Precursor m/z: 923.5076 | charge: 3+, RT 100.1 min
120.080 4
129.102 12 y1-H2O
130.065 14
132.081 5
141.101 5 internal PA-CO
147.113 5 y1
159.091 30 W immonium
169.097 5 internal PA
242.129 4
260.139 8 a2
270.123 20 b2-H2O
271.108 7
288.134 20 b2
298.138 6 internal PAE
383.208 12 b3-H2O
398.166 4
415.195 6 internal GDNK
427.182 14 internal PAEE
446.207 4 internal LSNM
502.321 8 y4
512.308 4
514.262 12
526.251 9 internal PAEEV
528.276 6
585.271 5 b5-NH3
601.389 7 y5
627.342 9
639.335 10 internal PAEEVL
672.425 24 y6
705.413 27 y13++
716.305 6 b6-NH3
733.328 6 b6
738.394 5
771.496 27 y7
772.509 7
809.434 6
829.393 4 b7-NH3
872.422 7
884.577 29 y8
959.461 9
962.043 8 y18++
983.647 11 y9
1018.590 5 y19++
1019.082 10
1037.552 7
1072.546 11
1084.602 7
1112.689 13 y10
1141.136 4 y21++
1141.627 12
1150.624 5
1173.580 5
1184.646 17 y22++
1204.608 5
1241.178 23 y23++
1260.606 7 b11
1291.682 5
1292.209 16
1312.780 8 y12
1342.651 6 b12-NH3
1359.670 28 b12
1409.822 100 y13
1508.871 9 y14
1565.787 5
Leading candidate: WTLSNMLGDNKVPAEEVLVAVELLK
Confidence in the match: 90%
Modifications: none; Precursor error: +6.5 ppm; Matched intensity: 74%; Backbone bonds with an ion: 16 of 24; Protein match: Charged multivesicular body protein 7 (CHMP7, Q8WUX9); Protein positions: 133-157; Taxon: Homo sapiens; Measured neutral mass: 2767.501 Da

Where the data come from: Biological source: Homo sapiens. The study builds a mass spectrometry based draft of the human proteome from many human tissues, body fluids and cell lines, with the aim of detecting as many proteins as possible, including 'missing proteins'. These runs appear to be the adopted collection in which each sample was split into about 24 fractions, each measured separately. Cleaved with trypsin. Peptide fragmentation: HCD.